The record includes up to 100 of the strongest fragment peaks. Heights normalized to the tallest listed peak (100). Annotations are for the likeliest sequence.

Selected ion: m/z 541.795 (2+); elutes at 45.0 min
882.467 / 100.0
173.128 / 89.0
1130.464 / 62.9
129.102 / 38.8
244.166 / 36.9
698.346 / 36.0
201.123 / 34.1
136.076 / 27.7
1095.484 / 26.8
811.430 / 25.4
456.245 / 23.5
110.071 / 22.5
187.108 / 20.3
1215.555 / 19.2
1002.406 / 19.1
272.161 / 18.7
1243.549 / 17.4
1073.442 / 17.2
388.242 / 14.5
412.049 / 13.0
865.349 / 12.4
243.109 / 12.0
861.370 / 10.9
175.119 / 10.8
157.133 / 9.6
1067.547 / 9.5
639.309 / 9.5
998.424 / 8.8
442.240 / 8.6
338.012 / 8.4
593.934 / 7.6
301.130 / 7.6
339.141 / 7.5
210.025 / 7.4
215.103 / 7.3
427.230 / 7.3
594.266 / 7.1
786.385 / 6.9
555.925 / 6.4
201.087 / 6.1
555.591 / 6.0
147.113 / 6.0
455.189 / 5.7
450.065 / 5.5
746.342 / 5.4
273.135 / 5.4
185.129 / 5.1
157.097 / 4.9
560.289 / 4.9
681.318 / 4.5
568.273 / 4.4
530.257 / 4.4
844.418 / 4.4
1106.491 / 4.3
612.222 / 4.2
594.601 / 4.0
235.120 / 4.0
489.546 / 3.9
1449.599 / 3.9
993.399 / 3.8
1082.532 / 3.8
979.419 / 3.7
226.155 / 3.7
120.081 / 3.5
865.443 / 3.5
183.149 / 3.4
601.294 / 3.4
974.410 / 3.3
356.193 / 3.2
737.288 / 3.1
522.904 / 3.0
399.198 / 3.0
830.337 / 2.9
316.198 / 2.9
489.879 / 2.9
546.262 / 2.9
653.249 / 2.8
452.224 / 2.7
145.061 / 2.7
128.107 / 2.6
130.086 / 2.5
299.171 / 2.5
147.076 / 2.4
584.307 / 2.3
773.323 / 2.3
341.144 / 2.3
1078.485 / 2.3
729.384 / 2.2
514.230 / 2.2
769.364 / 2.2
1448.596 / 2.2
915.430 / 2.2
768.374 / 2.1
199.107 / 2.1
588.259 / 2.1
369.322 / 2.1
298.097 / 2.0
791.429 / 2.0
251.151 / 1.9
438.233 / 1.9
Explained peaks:
147.11	y1 +K
244.17	y2 +P
456.25	y4 +PD
584.31	y5 +Q
698.35	y6 +N
811.43	y7 +I
882.47	y8 +A
201.12	b2 +SI
272.16	b3 +A
129.10	y1-H2O
130.09	y1-NH3
226.16	y2-H2O
438.23	y4-H2O
681.32	y6-NH3
865.44	y8-NH3
173.13	a2
299.17	internal-AIN
341.14	internal-QPD
356.19	internal-INQ
427.23	internal-AINQ
455.19	internal-NQPD
Hits:
1. SIAINQPDPK, probability 0.99
Monoisotopic mass: 1081.5768 Da
Share of listed intensity explained: 43%
Bond coverage: 7 of 9
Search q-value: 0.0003
Order not shown by the fragments: S1-I2, P7-D8

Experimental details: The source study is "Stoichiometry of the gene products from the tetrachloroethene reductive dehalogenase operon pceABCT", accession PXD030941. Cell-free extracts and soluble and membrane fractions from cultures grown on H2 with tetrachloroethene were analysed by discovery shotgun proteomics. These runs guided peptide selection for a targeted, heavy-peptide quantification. Protease for the digest: trypsin. Mass spectrometer used: Orbitrap Exploris 480.